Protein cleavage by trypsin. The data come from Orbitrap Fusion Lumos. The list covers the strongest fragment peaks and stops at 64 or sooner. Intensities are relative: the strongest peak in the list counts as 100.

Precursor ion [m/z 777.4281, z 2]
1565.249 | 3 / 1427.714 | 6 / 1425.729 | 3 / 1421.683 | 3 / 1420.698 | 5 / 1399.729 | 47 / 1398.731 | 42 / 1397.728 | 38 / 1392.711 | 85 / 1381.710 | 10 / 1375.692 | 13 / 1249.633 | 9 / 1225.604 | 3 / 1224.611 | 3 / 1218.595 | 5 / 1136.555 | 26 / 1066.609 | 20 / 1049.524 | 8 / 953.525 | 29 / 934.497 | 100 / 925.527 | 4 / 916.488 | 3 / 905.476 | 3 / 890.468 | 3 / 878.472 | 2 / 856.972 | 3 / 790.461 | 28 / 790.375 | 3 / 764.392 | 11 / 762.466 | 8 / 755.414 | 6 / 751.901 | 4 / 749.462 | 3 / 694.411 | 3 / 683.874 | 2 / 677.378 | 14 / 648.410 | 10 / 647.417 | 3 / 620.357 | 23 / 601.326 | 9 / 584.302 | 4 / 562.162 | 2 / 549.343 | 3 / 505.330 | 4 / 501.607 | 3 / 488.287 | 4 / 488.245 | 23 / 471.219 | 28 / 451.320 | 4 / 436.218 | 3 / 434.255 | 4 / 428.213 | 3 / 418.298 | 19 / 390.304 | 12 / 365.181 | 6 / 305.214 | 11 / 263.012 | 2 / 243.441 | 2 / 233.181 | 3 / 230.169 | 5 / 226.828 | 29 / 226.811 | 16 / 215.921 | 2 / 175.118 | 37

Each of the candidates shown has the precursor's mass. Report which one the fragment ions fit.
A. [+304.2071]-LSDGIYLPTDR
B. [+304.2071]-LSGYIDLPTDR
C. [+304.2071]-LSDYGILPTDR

Chosen: A ([+304.2071]-LSDGIYLPTDR). b and y ions matched to peaks: 14 for A, 9 for B and 11 for C.

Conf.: high, 99%
Assigned peaks: y1 175.118, tag ion 305.214, a1 390.304, b1 418.298, y4-17 471.219, y4 488.245, b2 505.330, y5-17 584.302, y5 601.326, b3 620.357, b4 677.378, a5 762.466, y6 764.392, b5 790.461, y8-18 916.488, a6 925.527, y8 934.497, b6 953.525, y9 1049.524, b7 1066.609, y10 1136.555